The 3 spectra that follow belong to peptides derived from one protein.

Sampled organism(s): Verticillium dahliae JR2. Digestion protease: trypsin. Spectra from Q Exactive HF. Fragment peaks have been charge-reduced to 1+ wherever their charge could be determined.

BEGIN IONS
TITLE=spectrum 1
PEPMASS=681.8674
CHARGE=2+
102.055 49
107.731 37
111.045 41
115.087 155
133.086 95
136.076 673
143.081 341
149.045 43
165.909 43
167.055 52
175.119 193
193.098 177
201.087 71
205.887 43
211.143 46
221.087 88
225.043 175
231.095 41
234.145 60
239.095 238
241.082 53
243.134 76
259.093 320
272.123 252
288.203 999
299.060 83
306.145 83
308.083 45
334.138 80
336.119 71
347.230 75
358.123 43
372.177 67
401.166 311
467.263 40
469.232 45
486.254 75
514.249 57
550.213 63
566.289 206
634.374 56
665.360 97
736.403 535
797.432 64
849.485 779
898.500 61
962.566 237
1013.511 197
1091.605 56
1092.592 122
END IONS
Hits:
1. AAEEIIAVYDIR - 99%
Matched peaks: 102.055 [immonium E], 115.087 [a2+], 136.076 [immonium Y], 143.081 [b2+], 175.119 [y1+], 201.087 [internal-AE], 231.095 [internal-EE-CO], 241.082 [internal-EE-H2O], 243.134 [internal-EI], 259.093 [internal-EE], 272.123 [b3+], 288.203 [y2+], 372.177 [internal-EEI], 401.166 [b4+], 486.254 [a5+], 514.249 [b5+], 566.289 [y4+], 665.360 [y5+], 736.403 [y6+], 797.432 [b8+], 849.485 [y7+], 962.566 [y8+], 1091.605 [y9+]

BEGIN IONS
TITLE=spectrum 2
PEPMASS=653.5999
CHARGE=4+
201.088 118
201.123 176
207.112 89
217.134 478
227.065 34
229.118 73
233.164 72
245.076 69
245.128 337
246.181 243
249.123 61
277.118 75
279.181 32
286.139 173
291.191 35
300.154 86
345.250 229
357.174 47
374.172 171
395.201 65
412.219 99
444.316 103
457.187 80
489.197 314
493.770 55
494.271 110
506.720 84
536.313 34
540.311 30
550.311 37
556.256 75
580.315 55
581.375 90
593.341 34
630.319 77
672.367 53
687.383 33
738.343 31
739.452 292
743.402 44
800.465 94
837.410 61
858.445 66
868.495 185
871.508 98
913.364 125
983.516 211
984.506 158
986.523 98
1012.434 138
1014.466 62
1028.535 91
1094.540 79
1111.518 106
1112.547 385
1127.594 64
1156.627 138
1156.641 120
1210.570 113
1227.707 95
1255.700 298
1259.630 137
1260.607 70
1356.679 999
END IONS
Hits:
1. KPADKFLADLGVPFEDEGTHVVVK - 99%
Matched peaks: 201.123 [internal-DL-CO], 217.134 [internal-PF-CO], 227.065 [internal-ED-H2O], 229.118 [internal-DL], 245.076 [internal-ED], 245.128 [internal-PF], 246.181 [y2+], 249.123 [internal-FE-CO], 277.118 [internal-FE], 279.181 [b3-H2O+], 286.139 [internal-DLG], 291.191 [y5++], 300.154 [internal-LAD], 345.250 [y3+], 357.174 [internal-ADLG], 374.172 [internal-PFE], 395.201 [internal-GTHV], 412.219 [b4+], 444.316 [y4+], 489.197 [internal-PFED], 493.770 [b9++], 540.311 [b5+], 550.311 [b10++], 581.375 [y5+], 630.319 [y11++], 672.367 [internal-PADKFL], 687.383 [b6+], 739.452 [y7+], 800.465 [b7+], 868.495 [y8+], 871.508 [b8+], 983.516 [y9+], 986.523 [b9+], 1094.540 [y10-H2O+], 1112.547 [y10+], 1156.641 [b11+], 1227.707 [a12+], 1255.700 [b12+], 1259.630 [y11+], 1356.679 [y12+]

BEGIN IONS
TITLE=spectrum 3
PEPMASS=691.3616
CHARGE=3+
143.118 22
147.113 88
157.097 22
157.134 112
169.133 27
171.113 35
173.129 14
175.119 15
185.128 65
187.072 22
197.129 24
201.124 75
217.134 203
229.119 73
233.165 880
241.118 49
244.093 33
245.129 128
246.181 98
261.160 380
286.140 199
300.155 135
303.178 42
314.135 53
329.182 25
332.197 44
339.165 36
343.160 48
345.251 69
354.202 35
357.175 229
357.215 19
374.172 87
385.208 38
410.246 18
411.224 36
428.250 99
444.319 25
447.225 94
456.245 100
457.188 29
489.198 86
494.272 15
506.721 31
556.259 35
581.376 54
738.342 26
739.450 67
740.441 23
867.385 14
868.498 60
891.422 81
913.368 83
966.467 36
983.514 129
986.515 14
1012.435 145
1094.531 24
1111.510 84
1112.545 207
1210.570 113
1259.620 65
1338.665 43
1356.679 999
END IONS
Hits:
1. FLADLGVPFEDEGTHVVVK - 99%
Matched peaks: 143.118 [internal-LG-CO], 147.113 [y1+], 157.097 [internal-GV], 157.134 [internal-LA-CO], 169.133 [internal-VP-CO], 171.113 [internal-LG], 173.129 [y3++], 185.128 [internal-LA], 187.072 [internal-AD], 197.129 [internal-VP], 201.124 [internal-DL-CO], 217.134 [internal-PF-CO], 229.119 [internal-DL], 233.165 [a2+], 245.129 [internal-PF], 246.181 [y2+], 261.160 [b2+], 286.140 [internal-DLG], 300.155 [internal-LAD], 332.197 [b3+], 345.251 [y3+], 357.175 [internal-ADLG], 374.172 [internal-PFE], 385.208 [internal-DLGV], 444.319 [y4+], 447.225 [b4+], 489.198 [internal-PFED], 581.376 [y5+], 739.450 [y7+], 868.498 [y8+], 983.514 [y9+], 1259.620 [y11+], 1338.665 [y12-H2O+], 1356.679 [y12+]

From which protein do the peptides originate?
Thiamine thiazole synthase (thi4, U6EAH4).

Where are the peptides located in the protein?
KPADKFLADLGVPFEDEGTHVVVK (124-147), FLADLGVPFEDEGTHVVVK (129-147), AAEEIIAVYDIR (319-330).

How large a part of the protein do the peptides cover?
Of 336 residues, they cover 36 (11%).